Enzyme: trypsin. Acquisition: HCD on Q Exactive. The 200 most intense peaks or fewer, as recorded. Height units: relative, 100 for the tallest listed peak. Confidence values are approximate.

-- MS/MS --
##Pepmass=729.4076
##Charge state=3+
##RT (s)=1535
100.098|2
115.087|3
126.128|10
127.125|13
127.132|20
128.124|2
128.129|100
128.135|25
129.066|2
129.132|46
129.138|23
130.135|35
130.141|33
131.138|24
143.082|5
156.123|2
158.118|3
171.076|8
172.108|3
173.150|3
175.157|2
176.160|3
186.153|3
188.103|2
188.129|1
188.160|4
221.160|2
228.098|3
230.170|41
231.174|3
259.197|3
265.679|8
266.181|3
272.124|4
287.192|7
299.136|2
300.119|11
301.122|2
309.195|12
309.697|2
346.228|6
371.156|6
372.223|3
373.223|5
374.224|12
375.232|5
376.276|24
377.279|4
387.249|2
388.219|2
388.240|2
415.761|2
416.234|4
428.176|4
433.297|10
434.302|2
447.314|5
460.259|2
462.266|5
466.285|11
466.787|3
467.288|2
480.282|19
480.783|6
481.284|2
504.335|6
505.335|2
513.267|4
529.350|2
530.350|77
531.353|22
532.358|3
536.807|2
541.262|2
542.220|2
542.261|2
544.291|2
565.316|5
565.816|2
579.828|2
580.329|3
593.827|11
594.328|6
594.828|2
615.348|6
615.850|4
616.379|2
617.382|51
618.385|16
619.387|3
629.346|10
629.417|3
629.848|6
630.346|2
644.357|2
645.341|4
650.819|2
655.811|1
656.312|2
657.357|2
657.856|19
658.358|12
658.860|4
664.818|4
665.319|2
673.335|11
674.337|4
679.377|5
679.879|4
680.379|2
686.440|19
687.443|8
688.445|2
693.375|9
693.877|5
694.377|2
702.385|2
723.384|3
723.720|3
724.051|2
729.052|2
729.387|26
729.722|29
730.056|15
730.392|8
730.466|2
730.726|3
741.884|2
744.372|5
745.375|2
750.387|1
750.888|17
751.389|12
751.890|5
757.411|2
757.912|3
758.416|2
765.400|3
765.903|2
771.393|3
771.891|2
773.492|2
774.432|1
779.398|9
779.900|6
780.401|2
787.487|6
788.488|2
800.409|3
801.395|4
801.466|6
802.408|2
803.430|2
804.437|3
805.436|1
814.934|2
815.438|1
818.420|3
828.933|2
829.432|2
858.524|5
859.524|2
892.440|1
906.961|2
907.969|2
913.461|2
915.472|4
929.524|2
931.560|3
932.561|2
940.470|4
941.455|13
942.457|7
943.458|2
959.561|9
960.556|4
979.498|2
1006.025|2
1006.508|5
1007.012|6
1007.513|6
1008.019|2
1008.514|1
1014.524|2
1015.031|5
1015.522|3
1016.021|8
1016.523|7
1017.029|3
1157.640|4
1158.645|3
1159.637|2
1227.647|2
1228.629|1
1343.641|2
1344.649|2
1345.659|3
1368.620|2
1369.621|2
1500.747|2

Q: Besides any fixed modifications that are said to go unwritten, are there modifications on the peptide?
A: Yes, specifically a TMT 6/10/11-plex tag on the N-terminus, a TMT 6/10/11-plex tag on K3, oxidation on P6 and a TMT 6/10/11-plex tag on K17.

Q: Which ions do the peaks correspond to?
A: 128.129 -> reporter; 530.350 -> y3; 129.132 -> reporter; 230.170 -> whole tag; 130.135 -> reporter; 130.141 -> reporter; 128.135 -> reporter; 376.276 -> y1; 131.138 -> reporter; 129.138 -> reporter; 531.353 -> y3 M+1; 127.132 -> reporter; 686.440 -> y5; 657.856 -> b10^2+; 480.282 -> b5^2+; 750.888 -> b12^2+; 127.125 -> reporter; 658.358 -> b10^2+ M+1; 751.389 -> b12^2+ M+1; 593.827 -> b8^2+; 300.119 -> internal-GEP[Oxidation]; 629.346 -> b9^2+; 433.297 -> y2; 126.128 -> reporter; 959.561 -> b5; 693.375 -> b11^2+; 779.398 -> b13^2+; 171.076 -> internal-P[Oxidation]G; 265.679 -> y3^2+; 687.443 -> y5 M+1; 287.192 -> b1; 594.328 -> b8^2+ M+1; 480.783 -> b5^2+ M+1; 779.900 -> b13^2+ M+1; 801.466 -> y6; 629.848 -> b9^2+ M+1; 751.890 -> b12^2+ M+2; 693.877 -> b11^2+ M+1; 565.316 -> b7^2+; 143.082 -> internal-P[Oxidation]G-28; 658.860 -> b10^2+ M+2; 416.234 -> b2; 272.124 -> internal-DGV; 960.556 -> b5 M+1; 377.279 -> y1 M+1; 532.358 -> y3 M+2; 629.417 -> y4; 231.174 -> whole tag M+1; 228.098 -> internal-P[Oxidation]GG; 266.181 -> y3^2+ M+1; 931.560 -> a5; 259.197 -> a1; 415.761 -> b4^2+; 565.816 -> b7^2+ M+1; 780.401 -> b13^2+ M+2; 434.302 -> y2 M+1; 773.492 -> b3; 630.346 -> b9^2+ M+2; 688.445 -> y5 M+2; 741.884 -> b12-18^2+; 694.377 -> b11^2+ M+2; 594.828 -> b8^2+ M+2; 536.807 -> b6^2+; 828.933 -> b14^2+; 481.284 -> b5^2+ M+2; 388.240 -> a2; 128.124 -> reporter; 929.524 -> y8; 387.249 -> b3^2+; 829.432 -> b14^2+ M+1; 932.561 -> a5 M+1; 129.066 -> internal-GA; 301.122 -> internal-GEP[Oxidation] M+1; 1227.647 -> y12; 299.136 -> internal-P[Oxidation]GGA

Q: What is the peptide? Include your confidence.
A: [TMT6plex]-GEK[TMT6plex]GEP[Oxidation]GGAGADGVPGK[TMT6plex] (high, 90%)

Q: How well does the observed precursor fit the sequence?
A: A theoretical m/z of 729.4055 puts the error at +2.8 ppm.

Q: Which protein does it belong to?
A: Collagen alpha-1(III) chain (Col3a1, P08121), residues 740 to 756.

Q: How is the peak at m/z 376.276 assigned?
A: m/z 376.276 corresponds to y1, i.e. the last residue (K), charge 1+.